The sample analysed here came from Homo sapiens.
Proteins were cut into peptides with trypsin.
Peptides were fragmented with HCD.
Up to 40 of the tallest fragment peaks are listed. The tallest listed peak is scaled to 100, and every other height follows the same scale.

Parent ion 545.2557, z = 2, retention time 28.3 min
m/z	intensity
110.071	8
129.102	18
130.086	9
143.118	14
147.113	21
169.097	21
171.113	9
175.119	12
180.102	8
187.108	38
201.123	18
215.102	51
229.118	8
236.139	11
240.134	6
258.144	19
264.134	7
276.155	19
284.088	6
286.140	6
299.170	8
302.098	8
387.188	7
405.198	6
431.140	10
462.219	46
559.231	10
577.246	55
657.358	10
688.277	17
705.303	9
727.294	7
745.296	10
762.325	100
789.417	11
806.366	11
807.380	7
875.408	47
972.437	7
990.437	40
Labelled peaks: 129.10 -> y1-H2O; 130.09 -> y1-NH3; 143.12 -> internal-LG-CO; 147.11 -> y1; 171.11 -> internal-LG; 187.11 -> a2; 201.12 -> internal-DL-CO; 215.10 -> b2; 229.12 -> internal-DL; 258.14 -> y2-H2O; 276.16 -> y2; 284.09 -> internal-N[+0.9840]GE-H2O; 286.14 -> internal-DLG; 299.17 -> internal-LGQ; 302.10 -> internal-N[+0.9840]GE; 387.19 -> y3-H2O; 405.20 -> y3; 431.14 -> internal-N[+0.9840]GEE; 462.22 -> y4; 559.23 -> y5-H2O; 577.25 -> y5; 688.28 -> y6-NH3; 705.30 -> y6; 745.30 -> y7-NH3; 762.33 -> y7; 875.41 -> y8; 990.44 -> y9
Rank 1: VDLGQN[+0.9840]GEEK
Posterior probability: 0.99
PTMs: deamidation on N6
Elemental formula: C44H72N12O20
Error: -1.6 ppm
Cleavages seen: 9 of 9
Protein: CapZ-interacting protein (RCSD1, Q6JBY9)
Residues: 58-67
Species: Homo sapiens